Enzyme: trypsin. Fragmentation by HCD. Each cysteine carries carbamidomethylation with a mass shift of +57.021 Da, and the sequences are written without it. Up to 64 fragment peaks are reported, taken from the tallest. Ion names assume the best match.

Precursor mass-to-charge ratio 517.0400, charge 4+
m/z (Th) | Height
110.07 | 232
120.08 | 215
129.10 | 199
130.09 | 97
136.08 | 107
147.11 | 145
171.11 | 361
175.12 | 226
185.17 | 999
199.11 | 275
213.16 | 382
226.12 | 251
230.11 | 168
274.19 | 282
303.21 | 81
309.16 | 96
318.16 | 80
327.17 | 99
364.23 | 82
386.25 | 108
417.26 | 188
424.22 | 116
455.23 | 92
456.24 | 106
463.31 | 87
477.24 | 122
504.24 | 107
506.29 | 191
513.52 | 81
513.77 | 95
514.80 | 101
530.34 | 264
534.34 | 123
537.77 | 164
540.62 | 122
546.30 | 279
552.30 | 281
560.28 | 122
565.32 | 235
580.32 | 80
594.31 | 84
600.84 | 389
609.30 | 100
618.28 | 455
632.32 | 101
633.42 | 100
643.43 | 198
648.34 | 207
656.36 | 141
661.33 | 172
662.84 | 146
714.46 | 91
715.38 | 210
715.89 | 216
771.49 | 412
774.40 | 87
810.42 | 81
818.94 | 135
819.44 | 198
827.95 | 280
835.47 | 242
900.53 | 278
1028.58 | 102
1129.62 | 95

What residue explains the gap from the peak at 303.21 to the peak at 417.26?
Observed 114.05, residue mass 114.04, matched to asparagine (N).

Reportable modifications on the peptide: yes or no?
None to report.

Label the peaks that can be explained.
175.12: y1 | 303.21: y2 | 417.26: y3 | 530.34: y4 | 643.43: y5 | 714.46: y6 | 771.49: y7 | 386.25: y7^2+ | 900.53: y8 | 1028.58: y9 | 514.80: y9^2+ | 1129.62: y10 | 565.32: y10^2+ | 600.84: y11^2+ | 715.38: y13^2+ | 827.95: y15^2+ | 552.30: y15^3+ | 213.16: b2 | 506.29: y9-NH3^2+ | 656.36: y12-NH3^2+ | 818.94: y15-H2O^2+ | 819.44: y15-NH3^2+ | 185.17: a2 | 171.11: int PT-CO | 199.11: int PT | 226.12: int PQ | 230.11: int QT | 309.16: int TPQ-H2O | 327.17: int TPQ | 424.22: int PTPQ | 455.23: int PQTQ

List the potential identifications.
VLPTPQTQATQEGALLNKR (99%)